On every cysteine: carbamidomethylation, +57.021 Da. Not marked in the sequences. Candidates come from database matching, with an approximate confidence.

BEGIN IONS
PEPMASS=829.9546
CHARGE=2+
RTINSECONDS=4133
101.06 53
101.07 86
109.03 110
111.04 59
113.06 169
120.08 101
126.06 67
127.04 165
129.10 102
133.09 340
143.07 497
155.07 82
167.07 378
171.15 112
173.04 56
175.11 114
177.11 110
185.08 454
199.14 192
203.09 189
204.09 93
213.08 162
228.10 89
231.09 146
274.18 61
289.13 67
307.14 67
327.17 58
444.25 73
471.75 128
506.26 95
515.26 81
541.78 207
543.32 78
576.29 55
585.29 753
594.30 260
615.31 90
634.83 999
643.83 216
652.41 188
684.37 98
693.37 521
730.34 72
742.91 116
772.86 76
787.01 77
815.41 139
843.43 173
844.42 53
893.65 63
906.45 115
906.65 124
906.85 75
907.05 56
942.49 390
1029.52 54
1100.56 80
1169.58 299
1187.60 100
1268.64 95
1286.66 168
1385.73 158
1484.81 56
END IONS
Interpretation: DSGKQVDLVSASVVVVG, secure
Formula: C71H123N19O26
Monoisotopic mass: 1657.8887 Da
Error: +3.6 ppm
Backbone bonds with an ion: 10 of 16
Protein's organism: Homo sapiens
Precursor neutral mass: 1657.895 Da
Interpreted peaks: {"101.07": "imm. Q", "171.15": "internal-VV-CO", "175.11": "y2", "199.14": "internal-VV", "274.18": "y3", "471.75": "b9++", "506.26": "b10-H2O++", "515.26": "b10++", "541.78": "b11-H2O++", "585.29": "b12-H2O++", "594.30": "b12++", "615.31": "b6", "634.83": "b13-H2O++", "643.83": "b13++", "684.37": "b14-H2O++", "693.37": "b14++", "730.34": "b7", "742.91": "b15++", "843.43": "b8", "942.49": "b9", "1029.52": "b10", "1100.56": "b11", "1169.58": "b12-H2O", "1187.60": "b12", "1268.64": "b13-H2O", "1286.66": "b13", "1385.73": "b14", "1484.81": "b15"}

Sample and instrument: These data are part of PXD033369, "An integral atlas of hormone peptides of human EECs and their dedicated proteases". The material is from Homo sapiens. Sample conditions: genotype: wild type. Prep note: protease digestion skipped. Analysis was carried out on Orbitrap Exploris 480.